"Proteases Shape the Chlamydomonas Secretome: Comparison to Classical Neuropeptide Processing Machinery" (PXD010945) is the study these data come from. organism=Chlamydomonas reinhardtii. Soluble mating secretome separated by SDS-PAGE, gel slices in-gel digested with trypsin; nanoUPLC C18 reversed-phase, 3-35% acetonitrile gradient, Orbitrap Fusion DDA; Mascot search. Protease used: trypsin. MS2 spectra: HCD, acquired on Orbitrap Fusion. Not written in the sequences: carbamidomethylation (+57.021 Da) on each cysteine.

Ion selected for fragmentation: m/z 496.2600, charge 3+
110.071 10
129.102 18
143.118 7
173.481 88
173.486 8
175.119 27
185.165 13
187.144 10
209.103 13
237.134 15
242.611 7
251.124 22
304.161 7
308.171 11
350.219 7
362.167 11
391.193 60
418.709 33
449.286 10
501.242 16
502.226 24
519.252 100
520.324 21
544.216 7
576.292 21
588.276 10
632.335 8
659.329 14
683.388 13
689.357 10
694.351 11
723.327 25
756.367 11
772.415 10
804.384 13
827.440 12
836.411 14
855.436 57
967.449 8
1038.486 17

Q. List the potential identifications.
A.
* VLVHAYN(deam)GIQSER, near certain, 99%

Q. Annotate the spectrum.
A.
110.071	immonium H
175.119	y1
185.165	a2
209.103	HA internal
237.134	VH internal
251.124	y4-H2O^2
304.161	y2
308.171	VHA internal
350.219	LVH internal
391.193	y3
449.286	b4
501.242	y4-H2O
502.226	y4-NH3
519.252	y4
520.324	b5
588.276	y10^2
632.335	y5
683.388	b6
689.357	y6
694.351	y12^2
804.384	y7
827.440	a8
855.436	b8
967.449	y8
1038.486	y9